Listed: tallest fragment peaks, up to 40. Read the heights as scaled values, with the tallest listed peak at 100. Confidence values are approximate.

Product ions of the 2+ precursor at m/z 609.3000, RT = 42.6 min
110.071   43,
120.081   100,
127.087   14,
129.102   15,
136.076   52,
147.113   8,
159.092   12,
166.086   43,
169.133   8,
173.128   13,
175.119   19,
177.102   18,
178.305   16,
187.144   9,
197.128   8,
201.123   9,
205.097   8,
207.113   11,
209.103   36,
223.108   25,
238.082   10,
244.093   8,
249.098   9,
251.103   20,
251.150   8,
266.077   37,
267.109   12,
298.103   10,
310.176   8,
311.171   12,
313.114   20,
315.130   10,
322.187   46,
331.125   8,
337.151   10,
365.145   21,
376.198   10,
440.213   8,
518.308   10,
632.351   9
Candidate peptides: {"AHLPVNESFGF": "confident"}
Mods: none; Formula: C57H80N14O16; Theoretical neutral mass: 1216.5877 Da; Precursor error: -1.8 ppm; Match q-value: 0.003; Observed mass: 1216.585 Da; Residues whose order the peaks leave open: A1-H2, P4-V5, E7-F9
Interpreted peaks: y1 +F = 166.086; y2 +G = 223.108; b2 +AH = 209.103; b3 +L = 322.187; b5 +PV = 518.308; b6 +N = 632.351; y2-H2O = 205.097; int. PV-CO = 169.133; int. PV = 197.128; int. NE = 244.093; int. HL = 251.150; int. PVN = 311.171; int. NES-H2O = 313.114; int. NES = 331.125; int. PVNE = 440.213; imm. H = 110.071; imm. F = 120.081

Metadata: The sample originates from Scylla paramamosain. Digestion of the proteins employed trypsin. The peptide ions were fragmented by HCD; the mass spectrometer was Orbitrap Fusion Lumos.